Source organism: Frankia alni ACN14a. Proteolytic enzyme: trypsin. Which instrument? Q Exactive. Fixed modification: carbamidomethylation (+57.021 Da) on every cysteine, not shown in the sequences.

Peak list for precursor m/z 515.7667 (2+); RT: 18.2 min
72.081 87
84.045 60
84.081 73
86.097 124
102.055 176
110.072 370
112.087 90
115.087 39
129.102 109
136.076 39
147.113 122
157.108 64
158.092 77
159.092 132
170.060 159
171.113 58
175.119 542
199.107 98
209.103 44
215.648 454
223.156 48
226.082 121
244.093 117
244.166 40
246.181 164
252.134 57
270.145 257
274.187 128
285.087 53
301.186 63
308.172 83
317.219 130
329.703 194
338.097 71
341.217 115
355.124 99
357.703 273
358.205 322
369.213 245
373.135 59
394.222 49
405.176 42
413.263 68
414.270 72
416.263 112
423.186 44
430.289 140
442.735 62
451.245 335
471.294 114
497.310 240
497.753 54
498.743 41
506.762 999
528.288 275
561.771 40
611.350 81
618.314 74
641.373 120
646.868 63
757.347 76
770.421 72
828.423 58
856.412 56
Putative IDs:
  ENELDRVR - 0.99
Modifications: none | Elemental formula: C41H71N15O16 | Share of listed intensity explained: 48% | Bonds covered: 6 of 7 | From protein: Polyribonucleotide nucleotidyltransferase (pnp, Q0RDT1) | Taxon: Frankia alni | Neutral mass: 1029.519 Da | Order not shown by the fragments: L4-D5
Peaks accounted for:
506.762	precursor-H2O²⁺
175.119	y1
451.245	y7²⁺
528.288	y4-NH3
329.703	y5²⁺
102.055	a1
430.289	y3
274.187	y2
86.097	Imm-L/I
226.082	b2-H2O
641.373	y5-NH3
244.093	b2
355.124	b3-H2O
112.087	Imm-R-NH3
72.081	Imm-V
158.092	y1-NH3
757.347	b6
770.421	y6-NH3
413.263	y3-NH3
157.108	y1-H2O
442.735	y7-NH3²⁺
84.045	Imm-E-H2O
373.135	b3
828.423	a7
856.412	b7
394.222	y6²⁺